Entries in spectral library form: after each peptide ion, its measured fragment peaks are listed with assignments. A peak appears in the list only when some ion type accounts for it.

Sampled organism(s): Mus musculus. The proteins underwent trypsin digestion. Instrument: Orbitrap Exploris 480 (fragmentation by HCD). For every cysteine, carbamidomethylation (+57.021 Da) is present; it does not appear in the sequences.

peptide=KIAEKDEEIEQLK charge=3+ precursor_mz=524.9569
129.10/1.00 (y1-H2O)
130.09/0.13 (y1-NH3)
147.11/0.31 (y1)
242.19/0.06 (b2)
260.20/0.08 (y2)
517.29/0.12 (y4)
519.28/0.36 (precursor-NH3(3+))
520.26/0.07 (b9-NH3(2+))
566.30/0.13 (y9(2+))
621.82/0.05 (y10-H2O(2+))
630.38/0.14 (y5)
630.82/0.07 (y10(2+))
657.33/0.08 (b11(2+))
666.34/0.47 (y11(2+))
722.88/0.30 (y12(2+))
759.43/0.11 (y6)
888.46/0.08 (y7)
1003.49/0.15 (y8)
Probability correct: 99%